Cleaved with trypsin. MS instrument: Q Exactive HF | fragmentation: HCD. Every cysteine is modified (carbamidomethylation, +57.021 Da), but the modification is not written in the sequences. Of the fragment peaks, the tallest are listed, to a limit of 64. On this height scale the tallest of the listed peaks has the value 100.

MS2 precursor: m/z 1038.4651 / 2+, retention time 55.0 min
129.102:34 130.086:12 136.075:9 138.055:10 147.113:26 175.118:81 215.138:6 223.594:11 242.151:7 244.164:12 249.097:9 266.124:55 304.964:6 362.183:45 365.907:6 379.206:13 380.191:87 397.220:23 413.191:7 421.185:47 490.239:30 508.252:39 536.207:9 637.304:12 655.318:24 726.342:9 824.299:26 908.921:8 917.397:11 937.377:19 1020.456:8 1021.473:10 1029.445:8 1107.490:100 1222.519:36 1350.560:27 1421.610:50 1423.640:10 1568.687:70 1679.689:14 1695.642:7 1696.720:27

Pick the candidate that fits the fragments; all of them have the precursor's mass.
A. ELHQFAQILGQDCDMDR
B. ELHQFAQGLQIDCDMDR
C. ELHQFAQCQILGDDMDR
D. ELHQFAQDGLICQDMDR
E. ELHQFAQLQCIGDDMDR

Option: D; peptide: ELHQFAQDGLICQDMDR.

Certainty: 99%
Peak annotations: {"175.12": "y1", "421.19": "y3", "536.21": "y4", "824.30": "y6", "937.38": "y7", "1107.49": "y9", "1222.52": "y10", "1350.56": "y11", "1421.61": "y12", "1568.69": "y13", "1696.72": "y14", "917.40": "y15^2", "380.19": "b3", "508.25": "b4", "655.32": "b5", "1679.69": "y14-NH3", "362.18": "b3-H2O", "490.24": "b4-H2O", "637.30": "b5-H2O", "215.14": "a2", "1029.45": "p-H2O^2", "266.12": "int HQ", "379.21": "int LHQ", "413.19": "int HQF"}